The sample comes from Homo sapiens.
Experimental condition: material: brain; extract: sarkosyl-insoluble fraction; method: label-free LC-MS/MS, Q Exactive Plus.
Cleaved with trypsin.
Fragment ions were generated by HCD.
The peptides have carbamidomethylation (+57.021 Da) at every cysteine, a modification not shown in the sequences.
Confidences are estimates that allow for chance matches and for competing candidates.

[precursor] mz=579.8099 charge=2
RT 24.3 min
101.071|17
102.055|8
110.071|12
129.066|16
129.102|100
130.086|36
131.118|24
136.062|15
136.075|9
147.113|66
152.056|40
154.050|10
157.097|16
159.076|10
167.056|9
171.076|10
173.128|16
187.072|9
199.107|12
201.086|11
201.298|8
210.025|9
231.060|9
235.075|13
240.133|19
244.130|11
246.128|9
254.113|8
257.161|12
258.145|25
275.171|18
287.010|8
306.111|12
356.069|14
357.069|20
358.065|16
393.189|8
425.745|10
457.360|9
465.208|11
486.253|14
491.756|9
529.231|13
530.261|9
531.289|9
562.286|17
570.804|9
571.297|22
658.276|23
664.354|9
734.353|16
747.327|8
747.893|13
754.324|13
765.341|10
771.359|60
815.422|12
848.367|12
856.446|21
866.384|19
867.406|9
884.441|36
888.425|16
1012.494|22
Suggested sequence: QREDELIQK
P(correct): 98%
Could also be: -
Formula: C48H83N15O18 | Error: +1.0 ppm | Share of listed intensity explained: 46% | Cleavages seen: 5 of 8 | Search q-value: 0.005 | From protein: bMERB domain-containing protein 1 (BMERB1, Q96MC5) | Protein positions: 111-119 | Stretches of unproven order: Q1-D4
Interpreted peaks: 147.11 = y1, 275.17 = y2, 529.23 = b4, 658.28 = b5, 771.36 = b6, 884.44 = b7, 1012.49 = b8, 129.10 = y1-H2O, 130.09 = y1-NH3, 257.16 = y2-H2O, 258.15 = y2-NH3, 856.45 = y7-H2O, 754.32 = b6-NH3, 867.41 = b7-NH3, 101.07 = a1, 570.80 = p-H2O++, 571.30 = p-NH3++, 102.06 = immonium E